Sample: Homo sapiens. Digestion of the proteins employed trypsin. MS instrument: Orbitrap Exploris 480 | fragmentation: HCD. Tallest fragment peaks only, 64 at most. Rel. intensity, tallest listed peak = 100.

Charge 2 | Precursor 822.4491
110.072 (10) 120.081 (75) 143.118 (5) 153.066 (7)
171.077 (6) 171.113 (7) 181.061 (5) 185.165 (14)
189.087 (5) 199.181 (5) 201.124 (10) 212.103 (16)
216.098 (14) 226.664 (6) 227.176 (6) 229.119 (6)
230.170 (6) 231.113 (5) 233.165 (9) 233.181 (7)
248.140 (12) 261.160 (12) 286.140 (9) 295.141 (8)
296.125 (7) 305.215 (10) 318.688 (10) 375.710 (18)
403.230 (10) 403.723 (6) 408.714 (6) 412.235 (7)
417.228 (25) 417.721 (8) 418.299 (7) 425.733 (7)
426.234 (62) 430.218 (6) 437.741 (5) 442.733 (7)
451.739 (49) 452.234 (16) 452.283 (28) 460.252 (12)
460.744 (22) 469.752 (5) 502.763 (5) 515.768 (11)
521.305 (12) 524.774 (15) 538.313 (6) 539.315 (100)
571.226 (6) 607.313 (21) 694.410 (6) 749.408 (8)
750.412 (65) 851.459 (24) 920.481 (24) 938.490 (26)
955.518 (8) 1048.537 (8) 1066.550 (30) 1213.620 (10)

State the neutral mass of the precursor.
The neutral mass is 1642.884 Da, from (m/z − 1.00728) × 2.

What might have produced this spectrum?
[TMTpro]-FSPNTSQFLLVS
Conf.: 0.99
Alternative assignments: none

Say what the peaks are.
b2 539.315, immonium F 120.081, b4 750.412, b7 1066.550, b1 452.283, b6 938.490, b5 851.459, b6-H2O 920.481, int. PN 212.103, int. NT 216.098, int. FL 261.160, b2-H2O 521.305, b8 1213.620, tag ion 305.215, int. FL-CO 233.165, b7-H2O 1048.537, int. TS-H2O 171.077, int. LL 227.176, int. LL-CO 199.181, int. TS 189.087

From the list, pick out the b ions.
b1, b2, b4, b5, b6, b7 and b8.

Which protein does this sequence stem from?
Mitotic checkpoint protein BUB3 (BUB3, O43684), residues 22 to 33.

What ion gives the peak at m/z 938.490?
That's b6 at m/z 938.490, in other words the first 6 residues (FSPNTS), charge 1+.

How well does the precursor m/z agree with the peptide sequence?
-3.3 ppm, based on a calculated m/z of 822.4518.